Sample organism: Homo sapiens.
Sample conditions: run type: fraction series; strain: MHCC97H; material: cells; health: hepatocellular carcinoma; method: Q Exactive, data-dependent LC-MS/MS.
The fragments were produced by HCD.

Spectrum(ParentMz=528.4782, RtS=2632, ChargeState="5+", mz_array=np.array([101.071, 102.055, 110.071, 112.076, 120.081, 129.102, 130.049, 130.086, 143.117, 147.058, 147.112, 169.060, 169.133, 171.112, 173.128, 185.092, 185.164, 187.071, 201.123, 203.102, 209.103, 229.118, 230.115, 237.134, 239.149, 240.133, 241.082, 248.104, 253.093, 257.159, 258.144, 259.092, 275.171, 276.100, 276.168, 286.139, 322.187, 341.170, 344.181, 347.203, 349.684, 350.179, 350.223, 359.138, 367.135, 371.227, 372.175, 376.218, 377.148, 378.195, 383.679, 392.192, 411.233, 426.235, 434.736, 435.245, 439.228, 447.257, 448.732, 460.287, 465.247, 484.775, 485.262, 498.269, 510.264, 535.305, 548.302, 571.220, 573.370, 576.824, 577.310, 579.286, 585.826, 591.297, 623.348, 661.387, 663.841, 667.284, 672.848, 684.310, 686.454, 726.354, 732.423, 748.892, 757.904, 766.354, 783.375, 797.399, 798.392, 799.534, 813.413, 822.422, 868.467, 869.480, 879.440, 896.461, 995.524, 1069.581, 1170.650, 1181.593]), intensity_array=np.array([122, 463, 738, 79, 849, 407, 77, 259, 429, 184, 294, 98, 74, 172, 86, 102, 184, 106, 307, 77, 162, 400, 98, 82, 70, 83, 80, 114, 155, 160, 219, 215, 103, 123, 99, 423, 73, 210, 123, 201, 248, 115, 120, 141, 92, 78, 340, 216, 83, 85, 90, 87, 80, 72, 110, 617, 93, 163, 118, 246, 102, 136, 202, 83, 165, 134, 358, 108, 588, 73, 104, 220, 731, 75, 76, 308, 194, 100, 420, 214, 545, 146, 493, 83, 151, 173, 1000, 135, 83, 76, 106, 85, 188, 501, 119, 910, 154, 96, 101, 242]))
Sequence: [Carbamyl]-VIHDNFGIVEGLMTTVHAITATQK (strong, 90%)
Formula: C116H188N32O36S
Theoretical neutral mass: 2637.3585 Da
Cleavages seen: 11 of 23
Protein: Glyceraldehyde-3-phosphate dehydrogenase (GAPDH, P04406)
Protein positions: 163-186
Organism: Homo sapiens
Order not fixed by the main ion series: V1-M13
Interpreted peaks:
ion	m/z
imm(Q)	101.071
imm(E)	102.055
imm(H)	110.071
imm(F)	120.081
y(1)-H2O	129.102
y(1)-NH3	130.086
y(1)	147.112
y(2)-H2O	257.159
y(2)-NH3	258.144
y(2)	275.171
VEG internal	286.139
HAI internal	322.187
HDN internal	367.135
y(3)	376.218
DNF internal	377.148
y(8)-H2O^2+	426.235
y(8)^2+	435.245
TTVH internal	439.228
y(4)	447.257
y(9)^2+	484.775
y(10)^2+	535.305
y(5)	548.302
y(11)-H2O^2+	576.824
y(11)-NH3^2+	577.310
y(11)^2+	585.826
y(6)	661.387
b(13)-NH3^2+	726.354
y(7)	732.423
y(8)	869.480
y(11)	1170.650